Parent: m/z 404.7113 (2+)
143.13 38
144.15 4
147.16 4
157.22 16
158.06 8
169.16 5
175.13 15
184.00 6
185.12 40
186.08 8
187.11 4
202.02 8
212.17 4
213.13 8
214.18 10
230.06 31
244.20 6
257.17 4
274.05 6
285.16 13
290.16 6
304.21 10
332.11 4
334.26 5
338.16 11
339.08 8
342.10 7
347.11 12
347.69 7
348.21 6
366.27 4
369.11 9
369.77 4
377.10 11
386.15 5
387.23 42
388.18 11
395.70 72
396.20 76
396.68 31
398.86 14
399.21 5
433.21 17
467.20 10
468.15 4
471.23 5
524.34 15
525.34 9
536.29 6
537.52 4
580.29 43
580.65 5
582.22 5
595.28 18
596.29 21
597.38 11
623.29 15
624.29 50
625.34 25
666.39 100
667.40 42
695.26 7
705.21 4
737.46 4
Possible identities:
1) AAAATFEK: very high
Calculated monoisotopic mass: 807.4127 Da | Mass error: -5.7 ppm | Matched intensity: 32% | Organism: Prymnesium parvum | Neutral mass: 807.408 Da | Order not shown by the fragments: F6-E7
Fragment ions: 143.13 is b2; 147.16 is y1; 214.18 is b3; 257.17 is a4; 285.16 is b4; 386.15 is b5; 396.20 is precursor-18^2+; 524.34 is y4; 595.28 is y5; 666.39 is y6; 667.40 is y6 13C; 737.46 is y7

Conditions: The analysed material came from Prymnesium parvum. Sample conditions: strain: 12B1; material: lyophilized cell pellet; extract: tryptic peptides (urea/SDS lysate). Protease used: trypsin. Run on Orbitrap Fusion, fragmented with CID. Fragments were measured at unit resolution, so match them within 0.5 m/z.